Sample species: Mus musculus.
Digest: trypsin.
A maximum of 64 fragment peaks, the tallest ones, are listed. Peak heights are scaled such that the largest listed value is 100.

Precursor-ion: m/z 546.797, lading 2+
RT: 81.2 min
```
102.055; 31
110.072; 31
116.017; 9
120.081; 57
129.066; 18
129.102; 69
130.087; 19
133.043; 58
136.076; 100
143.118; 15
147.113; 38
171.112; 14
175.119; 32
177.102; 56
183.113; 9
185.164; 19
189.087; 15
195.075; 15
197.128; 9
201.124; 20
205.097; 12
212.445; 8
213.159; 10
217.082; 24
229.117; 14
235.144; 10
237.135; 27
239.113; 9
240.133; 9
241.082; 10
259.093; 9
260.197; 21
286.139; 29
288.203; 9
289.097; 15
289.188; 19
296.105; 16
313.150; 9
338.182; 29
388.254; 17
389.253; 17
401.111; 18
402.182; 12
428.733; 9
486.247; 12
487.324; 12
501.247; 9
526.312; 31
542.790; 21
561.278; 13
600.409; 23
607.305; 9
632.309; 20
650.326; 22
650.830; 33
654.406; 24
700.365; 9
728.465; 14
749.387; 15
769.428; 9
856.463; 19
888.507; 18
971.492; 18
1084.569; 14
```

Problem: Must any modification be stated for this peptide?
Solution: Yes, it has carbamidomethylation on C3.

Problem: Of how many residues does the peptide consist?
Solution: A total of 10 residues.

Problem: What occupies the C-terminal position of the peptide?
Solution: K = lysine.

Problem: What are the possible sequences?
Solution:
  GFC[Carbamidomethyl]QLVVAAK (very high)

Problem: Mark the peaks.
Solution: F immonium (120.081); y1-H2O (129.102); y1-NH3 (130.087); C(cam) immonium (133.043); y1 (147.113); a2 (177.102); y2-NH3 (201.124); b2 (205.097); y3 (289.188); y4 (388.254); int C[Carbamidomethyl]QL (402.182); y5 (487.324); int C[Carbamidomethyl]QLV (501.247); y6 (600.409); y7 (728.465)
Probably mixed in: VHTPSGAVEEC[Carbamidomethyl]YVSELDSDKHTIR (5+, m/z 546.66): y1 (175.119); b2 (237.135); y2 (288.203); b3 (338.182); y3 (389.253); y4 (526.312); b7 (650.326); y5 (654.406); y6 (769.428); y7 (856.463); y8 (971.492); y9 (1084.569)